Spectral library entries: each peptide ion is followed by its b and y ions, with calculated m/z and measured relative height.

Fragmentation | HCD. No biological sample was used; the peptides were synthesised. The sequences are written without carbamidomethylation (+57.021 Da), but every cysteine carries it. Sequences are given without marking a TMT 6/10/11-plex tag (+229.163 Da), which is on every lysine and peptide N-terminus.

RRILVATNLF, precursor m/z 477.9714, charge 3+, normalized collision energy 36
1. 166.086,19 (y_1)
2. 279.170,2 (y_2)
3. 384.774,2 (b_4^2+)
4. 434.308,4 (b_5^2+)
5. 469.827,10 (b_6^2+)
6. 520.351,11 (b_7^2+)
7. 542.372,2 (b_2)
8. 577.372,100 (b_8^2+)
9. 633.914,1 (b_9^2+)
10. 1153.737,2 (b_8)

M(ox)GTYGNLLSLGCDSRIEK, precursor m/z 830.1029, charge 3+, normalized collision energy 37
1. 376.276,41 (y_1)
2. 377.206,5 (b_1)
3. 387.755,5 (y_4^2+)
4. 431.271,100 (y_5^2+)
5. 505.318,18 (y_2)
6. 535.275,3 (b_3)
7. 597.311,8 (y_8^2+)
8. 618.402,18 (y_3)
9. 653.853,8 (y_9^2+)
10. 697.369,10 (y_10^2+)
11. 753.911,8 (y_11^2+)
12. 755.360,3 (b_5)
13. 810.453,5 (y_12^2+)
14. 861.536,18 (y_5)
15. 867.474,5 (y_13^2+)
16. 869.402,13 (b_6)
17. 895.985,15 (y_14^2+)
18. 976.562,3 (y_6)
19. 977.517,26 (y_15^2+)
20. 982.487,8 (b_7)
21. 1028.041,5 (y_16^2+)
22. 1056.552,23 (y_17^2+)
23. 1095.571,5 (b_8)
24. 1136.593,21 (y_7)
25. 1182.603,3 (b_9)
26. 1193.615,13 (y_8)
27. 1306.699,8 (y_9)
28. 1393.731,18 (y_10)
29. 1506.815,8 (y_11)

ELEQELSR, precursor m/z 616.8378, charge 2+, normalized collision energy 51
1. 175.119,72 (y_1)
2. 262.151,17 (y_2)
3. 359.213,100 (b_1)
4. 375.235,20 (y_3)
5. 472.297,64 (b_2)
6. 504.278,5 (y_4)
7. 601.339,86 (b_3)
8. 632.336,10 (y_5)
9. 729.398,27 (b_4)
10. 761.379,3 (y_6)
11. 858.441,7 (b_5)
12. 874.463,6 (y_7)

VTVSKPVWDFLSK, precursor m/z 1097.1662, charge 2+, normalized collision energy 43
1. 329.239,79 (b_1)
2. 376.276,55 (y_1)
3. 430.286,100 (b_2)
4. 463.308,83 (y_2)
5. 529.355,55 (b_3)
6. 576.392,26 (y_3)
7. 616.387,45 (b_4)
8. 723.460,86 (y_4)
9. 735.940,33 (b_9^2+)
10. 838.487,18 (y_5)
11. 973.645,56 (b_5)
12. 1024.567,35 (y_6)
13. 1220.688,52 (y_8)
14. 1470.872,26 (b_9)

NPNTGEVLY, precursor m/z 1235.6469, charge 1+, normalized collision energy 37
1. 344.213,100 (b_1)
2. 441.266,13 (b_2)
3. 555.309,23 (b_3)
4. 656.357,12 (b_4)
5. 713.378,16 (b_5)
6. 842.421,64 (b_6)
7. 892.441,2 (y_8)
8. 941.489,17 (b_7)
9. 1054.573,5 (b_8)

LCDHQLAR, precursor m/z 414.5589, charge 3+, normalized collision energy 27
1. 175.119,27 (y_1)
2. 244.153,3 (y_4^2+)
3. 246.156,20 (y_2)
4. 312.682,45 (y_5^2+)
5. 343.254,7 (b_1)
6. 359.240,81 (y_3)
7. 370.196,3 (y_6^2+)
8. 378.189,53 (b_4^2+)
9. 442.218,61 (b_5^2+)
10. 450.211,8 (y_7^2+)
11. 487.299,100 (y_4)
12. 498.760,12 (b_6^2+)
13. 503.285,9 (b_2)
14. 534.279,9 (b_7^2+)
15. 618.312,70 (b_3)
16. 624.358,6 (y_5)
17. 739.385,3 (y_6)
18. 755.371,17 (b_4)
19. 899.415,2 (y_7)

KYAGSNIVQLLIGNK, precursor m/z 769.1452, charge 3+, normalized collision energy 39
1. 375.749,2 (b_2^2+)
2. 376.276,12 (y_1)
3. 411.268,3 (b_3^2+)
4. 439.779,1 (b_4^2+)
5. 483.295,6 (b_5^2+)
6. 490.319,12 (y_2)
7. 540.316,100 (b_6^2+)
8. 547.340,68 (y_3)
9. 587.428,3 (b_1)
10. 596.858,81 (b_7^2+)
11. 646.392,62 (b_8^2+)
12. 660.424,44 (y_4)
13. 710.422,82 (b_9^2+)
14. 750.491,2 (b_2)
15. 766.964,18 (b_10^2+)
16. 773.508,22 (y_5)
17. 821.529,1 (b_3)
18. 823.506,3 (b_11^2+)
19. 886.592,10 (y_6)
20. 965.582,1 (b_5)
21. 1014.651,5 (y_7)
22. 1079.625,6 (b_6)
23. 1113.719,2 (y_8)
24. 1192.709,4 (b_7)
25. 1291.777,4 (b_8)
26. 1419.836,1 (b_9)

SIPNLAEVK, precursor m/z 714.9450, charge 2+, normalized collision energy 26
1. 317.202,14 (b_1)
2. 376.276,19 (y_1)
3. 430.286,100 (b_2)
4. 475.344,18 (y_2)
5. 500.305,3 (y_7^2+)
6. 556.847,2 (y_8^2+)
7. 604.387,10 (y_3)
8. 641.382,2 (b_4)
9. 675.424,13 (y_4)
10. 754.466,9 (b_5)
11. 825.503,8 (b_6)
12. 954.546,18 (b_7)
13. 999.604,95 (y_7)
14. 1053.614,14 (b_8)
15. 1112.688,7 (y_8)

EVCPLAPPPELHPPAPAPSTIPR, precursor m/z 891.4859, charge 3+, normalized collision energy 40
1. 175.119,7 (y_1)
2. 272.172,14 (y_2)
3. 335.698,11 (y_6^2+)
4. 359.213,39 (b_1)
5. 385.256,4 (y_3)
6. 419.743,5 (y_8^2+)
7. 455.261,3 (y_9^2+)
8. 458.281,41 (b_2)
9. 486.303,5 (y_4)
10. 503.788,2 (y_10^2+)
11. 552.314,11 (y_11^2+)
12. 573.336,5 (y_5)
13. 618.312,100 (b_3)
14. 670.388,30 (y_6)
15. 715.365,18 (b_4)
16. 741.425,8 (y_7)
17. 828.449,73 (b_5)
18. 838.478,41 (y_8)
19. 838.960,2 (y_16^2+)
20. 899.486,83 (b_6)
21. 909.515,19 (y_9)
22. 996.539,3 (b_7)
23. 1006.568,51 (y_10)
24. 1103.621,97 (y_11)
25. 1240.680,7 (y_12)
26. 1319.687,1 (b_10)
27. 1353.764,3 (y_13)
28. 1482.806,1 (y_14)
29. 1579.859,6 (y_15)
30. 1676.912,4 (y_16)
31. 1773.965,3 (y_17)

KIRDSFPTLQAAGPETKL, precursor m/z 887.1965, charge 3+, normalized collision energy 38
1. 294.218,5 (b_1^2+)
2. 408.755,9 (y_5^2+)
3. 428.810,7 (b_3^2+)
4. 437.266,5 (y_6^2+)
5. 486.324,35 (b_4^2+)
6. 489.360,31 (y_2)
7. 529.840,22 (b_5^2+)
8. 587.428,25 (b_1)
9. 590.407,51 (y_3)
10. 603.374,13 (b_6^2+)
11. 628.874,4 (y_10^2+)
12. 651.900,13 (b_7^2+)
13. 702.424,42 (b_8^2+)
14. 719.450,18 (y_4)
15. 758.966,31 (b_9^2+)
16. 816.503,53 (y_5)
17. 822.995,100 (b_10^2+)
18. 858.514,49 (b_11^2+)
19. 873.524,75 (y_6)
20. 894.033,29 (b_12^2+)
21. 922.543,18 (b_13^2+)
22. 944.561,44 (y_7)
23. 971.640,11 (b_4)
24. 1015.599,33 (y_8)
25. 1035.591,7 (b_15^2+)
26. 1058.672,5 (b_5)
27. 1143.657,9 (y_9)
28. 1205.741,7 (b_6)
29. 1454.842,5 (y_12)
30. 1516.925,4 (b_9)

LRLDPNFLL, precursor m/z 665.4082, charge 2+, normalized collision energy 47
1. 132.102,2 (y_1)
2. 245.186,2 (y_2)
3. 343.254,6 (b_1)
4. 364.237,100 (b_4^2+)
5. 412.763,4 (b_5^2+)
6. 469.785,14 (b_6^2+)
7. 499.355,5 (b_2)
8. 612.439,2 (b_3)
9. 727.466,16 (b_4)
10. 938.562,5 (b_6)